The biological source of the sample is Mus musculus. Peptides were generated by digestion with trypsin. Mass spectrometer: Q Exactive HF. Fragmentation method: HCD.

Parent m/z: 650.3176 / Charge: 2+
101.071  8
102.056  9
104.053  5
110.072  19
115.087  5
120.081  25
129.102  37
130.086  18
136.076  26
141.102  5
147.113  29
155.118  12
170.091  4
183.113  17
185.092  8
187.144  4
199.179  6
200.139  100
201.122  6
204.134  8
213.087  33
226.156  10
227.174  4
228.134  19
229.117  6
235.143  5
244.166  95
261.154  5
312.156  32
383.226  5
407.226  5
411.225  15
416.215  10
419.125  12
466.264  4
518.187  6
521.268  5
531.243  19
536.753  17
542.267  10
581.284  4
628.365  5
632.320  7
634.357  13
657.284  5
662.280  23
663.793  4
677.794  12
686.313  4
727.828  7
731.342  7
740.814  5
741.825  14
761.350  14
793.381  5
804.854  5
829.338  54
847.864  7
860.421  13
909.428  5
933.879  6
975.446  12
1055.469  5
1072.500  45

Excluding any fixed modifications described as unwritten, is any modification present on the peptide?
Yes. What should be reported: deamidation on N8.

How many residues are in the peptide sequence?
The peptide has 12 residues.

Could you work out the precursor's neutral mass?
1298.621 Da. Working: subtract the proton mass 1.00728 from the m/z, then multiply by 2.

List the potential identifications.
NLPDVVMN[Deamidated]GDPK
Match probability: 0.99

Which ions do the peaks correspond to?
200.14 [a2]; 244.17 [y2]; 1072.50 [y10]; 129.10 [y1-H2O]; 213.09 [int(PD)]; 312.16 [int(PDV)]; 147.11 [y1]; 662.28 [y6]; 531.24 [y5]; 228.13 [b2]; 130.09 [y1-NH3]; 536.75 [y10^2+]; 411.23 [int(PDVV)]; 761.35 [y7]; 860.42 [y8]; 419.13 [int(MN[Deamidated]GD)]; 975.45 [y9]; 542.27 [int(PDVVM)]; 226.16 [y2-H2O]; 416.22 [y4]; 185.09 [int(PD-CO)]; 1055.47 [y10-NH3]; 104.05 [imm(M)]; 521.27 [b5-H2O]

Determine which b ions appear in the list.
b2.

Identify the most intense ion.
The signal at m/z 200.139 is annotated a2: the first 2 residues (NL), charge 1+, minus CO.